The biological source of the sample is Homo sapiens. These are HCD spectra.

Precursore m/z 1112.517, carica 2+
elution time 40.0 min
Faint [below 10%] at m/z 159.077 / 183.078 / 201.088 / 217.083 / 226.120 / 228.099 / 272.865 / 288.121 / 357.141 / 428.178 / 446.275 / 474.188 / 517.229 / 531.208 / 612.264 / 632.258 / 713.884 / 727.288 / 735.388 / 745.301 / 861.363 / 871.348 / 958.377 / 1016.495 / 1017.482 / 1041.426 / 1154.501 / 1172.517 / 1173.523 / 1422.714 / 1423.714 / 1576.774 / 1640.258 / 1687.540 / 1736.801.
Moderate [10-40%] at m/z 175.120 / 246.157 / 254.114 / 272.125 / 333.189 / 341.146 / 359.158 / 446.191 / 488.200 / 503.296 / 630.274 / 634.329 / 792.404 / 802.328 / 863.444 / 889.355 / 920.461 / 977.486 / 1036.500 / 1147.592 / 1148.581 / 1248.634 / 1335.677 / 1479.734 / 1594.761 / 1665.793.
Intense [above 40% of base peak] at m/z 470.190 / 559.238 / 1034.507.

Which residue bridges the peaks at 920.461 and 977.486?
The distance between the peaks is 57.025, which fits the residue mass of glycine (G), 57.021.

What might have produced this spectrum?
* [Acetyl]-ASASEAADGSSTLGGGAGTMGLSAR, very strong

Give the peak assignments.
175.120 [y1] | 246.157 [y2] | 333.189 [y3] | 446.275 [y4] | 503.296 [y5] | 634.329 [y6] | 735.388 [y7] | 792.404 [y8] | 863.444 [y9] | 920.461 [y10] | 977.486 [y11] | 1034.507 [y12] | 1147.592 [y13] | 1248.634 [y14] | 1335.677 [y15] | 1422.714 [y16] | 1479.734 [y17] | 1594.761 [y18] | 1665.793 [y19] | 201.088 [b2] | 272.125 [b3] | 359.158 [b4] | 488.200 [b5] | 559.238 [b6] | 630.274 [b7] | 745.301 [b8] | 802.328 [b9] | 889.355 [b10] | 1016.495 [y12-H2O] | 1017.482 [y12-NH3] | 183.078 [b2-H2O] | 254.114 [b3-H2O] | 341.146 [b4-H2O] | 470.190 [b5-H2O] | 612.264 [b7-H2O] | 727.288 [b8-H2O] | 871.348 [b10-H2O] | 958.377 [b11-H2O] | 1172.517 [b13-H2O] | 861.363 [a10] | 159.077 [internal SA] | 217.083 [internal SE] | 288.121 [internal ASE] | 1173.523 [b13-H2O isotope] | 1423.714 [y16 isotope]